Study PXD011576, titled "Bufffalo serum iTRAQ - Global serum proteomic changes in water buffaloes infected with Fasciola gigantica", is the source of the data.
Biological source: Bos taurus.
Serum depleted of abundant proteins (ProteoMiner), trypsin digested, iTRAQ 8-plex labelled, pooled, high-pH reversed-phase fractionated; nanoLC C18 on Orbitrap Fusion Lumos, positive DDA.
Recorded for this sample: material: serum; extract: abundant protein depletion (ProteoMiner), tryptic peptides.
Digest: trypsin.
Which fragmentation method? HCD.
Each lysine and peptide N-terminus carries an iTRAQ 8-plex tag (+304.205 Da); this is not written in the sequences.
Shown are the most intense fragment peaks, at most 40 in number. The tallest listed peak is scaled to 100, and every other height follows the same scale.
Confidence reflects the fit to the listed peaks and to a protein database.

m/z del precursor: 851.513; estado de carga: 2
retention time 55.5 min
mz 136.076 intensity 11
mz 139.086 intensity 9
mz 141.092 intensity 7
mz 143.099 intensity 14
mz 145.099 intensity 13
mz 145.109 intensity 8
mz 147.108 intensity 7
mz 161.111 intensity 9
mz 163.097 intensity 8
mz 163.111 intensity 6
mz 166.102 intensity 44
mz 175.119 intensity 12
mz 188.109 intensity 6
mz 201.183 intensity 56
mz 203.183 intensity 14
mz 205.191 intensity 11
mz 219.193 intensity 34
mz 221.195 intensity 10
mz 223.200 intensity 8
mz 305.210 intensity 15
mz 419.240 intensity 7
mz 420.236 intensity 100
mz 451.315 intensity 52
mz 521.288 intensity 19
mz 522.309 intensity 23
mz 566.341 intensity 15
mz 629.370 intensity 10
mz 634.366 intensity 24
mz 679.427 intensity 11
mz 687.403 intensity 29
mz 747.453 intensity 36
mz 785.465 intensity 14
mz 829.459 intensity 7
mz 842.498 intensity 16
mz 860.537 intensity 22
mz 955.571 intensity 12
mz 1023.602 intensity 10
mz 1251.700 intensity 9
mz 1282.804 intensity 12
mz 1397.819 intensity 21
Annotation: 451.315 is y1 +K, 566.341 is y2 +D, 679.427 is y3 +L, 842.498 is y4 +Y, 955.571 is y5 +I, 1282.804 is y8 +TLI, 420.236 is b1 +N[Deamidated], 521.288 is b2 +T, 634.366 is b3 +L, 747.453 is b4 +I, 860.537 is b5 +I, 1023.602 is b6 +Y, 1251.700 is b8 +LD, 136.076 is imm Y, 305.210 is cleaved tag
Best candidate: N[Deamidated]TLIIYLDK
Confidence: very high, 99%
PTMs: deamidation on N1 | Formula: C65[13C]14H132N16[15N]2O22 | Calculated mass: 1701.0174 Da | Intensity explained: 49% | Bonds covered: 8 of 8 | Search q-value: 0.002 | Protein match: Complement C3 (C3, Q2UVX4) | Residues: 1440-1448 | Organism: Bos taurus | Measured neutral mass: 1701.011 Da